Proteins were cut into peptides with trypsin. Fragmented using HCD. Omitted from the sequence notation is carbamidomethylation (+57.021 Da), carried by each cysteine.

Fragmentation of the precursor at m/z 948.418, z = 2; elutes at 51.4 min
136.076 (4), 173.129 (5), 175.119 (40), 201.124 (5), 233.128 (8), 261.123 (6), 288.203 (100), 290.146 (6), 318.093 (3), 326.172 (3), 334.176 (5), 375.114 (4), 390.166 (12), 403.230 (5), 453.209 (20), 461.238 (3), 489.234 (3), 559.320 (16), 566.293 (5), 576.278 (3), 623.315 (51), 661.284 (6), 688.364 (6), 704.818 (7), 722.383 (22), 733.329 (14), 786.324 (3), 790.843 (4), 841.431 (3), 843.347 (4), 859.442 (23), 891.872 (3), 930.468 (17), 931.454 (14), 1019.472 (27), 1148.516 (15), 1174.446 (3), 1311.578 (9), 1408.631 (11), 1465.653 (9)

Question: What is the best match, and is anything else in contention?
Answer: ISDN(+0.98)GPYECHVGIYDR
Estimated probability: 0.99

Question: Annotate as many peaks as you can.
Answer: Y immonium at 136.076; a2 at 173.129; y1 at 175.119; b2 at 201.124; PY-28 internal at 233.128; PY internal at 261.123; y2 at 290.146; SDN(+0.98) internal at 318.093; GIY internal at 334.176; SDN(+0.98)G internal at 375.114; PYE internal at 390.166; y3 at 453.209; y4 at 566.293; y5 at 623.315; y11^2+ at 704.818; y6 at 722.383; y12^2+ at 733.329; PYECHV internal at 786.324; y13^2+ at 790.843; y7-18 at 841.431; y7 at 859.442; y15^2+ at 891.872; y8 at 1019.472; y9 at 1148.516; b10 at 1174.446; y10 at 1311.578; y11 at 1408.631; y12 at 1465.653

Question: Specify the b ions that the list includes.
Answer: b2 and b10.